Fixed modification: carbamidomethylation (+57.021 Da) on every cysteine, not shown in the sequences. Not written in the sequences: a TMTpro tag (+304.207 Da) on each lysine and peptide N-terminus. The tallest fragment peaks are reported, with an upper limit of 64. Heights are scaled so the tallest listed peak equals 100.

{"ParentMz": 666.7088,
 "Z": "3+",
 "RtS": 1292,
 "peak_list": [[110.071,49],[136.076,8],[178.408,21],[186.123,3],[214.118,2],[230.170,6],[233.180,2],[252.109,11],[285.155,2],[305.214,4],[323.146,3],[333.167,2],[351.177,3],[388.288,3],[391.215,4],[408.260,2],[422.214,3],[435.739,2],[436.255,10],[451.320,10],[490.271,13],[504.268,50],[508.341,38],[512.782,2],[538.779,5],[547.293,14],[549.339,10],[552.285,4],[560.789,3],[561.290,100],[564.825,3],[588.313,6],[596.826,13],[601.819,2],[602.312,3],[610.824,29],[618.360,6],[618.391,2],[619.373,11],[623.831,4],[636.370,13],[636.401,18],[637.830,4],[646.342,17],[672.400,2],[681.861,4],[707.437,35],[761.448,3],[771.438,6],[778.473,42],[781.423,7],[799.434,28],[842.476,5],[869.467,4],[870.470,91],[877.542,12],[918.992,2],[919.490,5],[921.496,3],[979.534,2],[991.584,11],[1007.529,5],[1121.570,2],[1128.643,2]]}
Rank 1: MISYAHNVAAQGK (confidence 0.99)
Mods: only the fixed ones
Calculated mass: 1997.1014 Da
Share of listed intensity explained: 85%
Protein's organism: Homo sapiens
Measured neutral mass: 1997.105 Da
Peptide ends: one end was not made by the enzyme
Assignments:
451.320 y1
508.341 y2
636.401 y3
707.437 y4
778.473 y5
877.542 y6
991.584 y7
1128.643 y8
564.825 y8 2+
436.255 b1
549.339 b2
636.370 b3
799.434 b4
870.470 b5
1007.529 b6
504.268 b6 2+
1121.570 b7
561.290 b7 2+
610.824 b8 2+
646.342 b9 2+
681.861 b10 2+
618.391 y3-H2O
619.373 y3-NH3
761.448 y5-NH3
618.360 b3-H2O
781.423 b4-H2O
552.285 b7-H2O 2+
601.819 b8-H2O 2+
602.312 b8-NH3 2+
637.830 b9-NH3 2+
408.260 a1
771.438 a4
842.476 a5
979.534 a6
186.123 internal NV-CO
214.118 internal NV
252.109 internal HN
285.155 internal NVA
323.146 internal AHN
351.177 internal HNV
422.214 internal AHNV
110.071 imm H
136.076 imm Y
305.214 intact tag

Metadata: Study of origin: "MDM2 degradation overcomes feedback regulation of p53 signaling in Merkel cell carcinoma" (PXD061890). Species sampled: Homo sapiens. Peptides were generated by digestion with trypsin. Acquisition details: instrument Orbitrap Fusion Lumos, fragmentation HCD.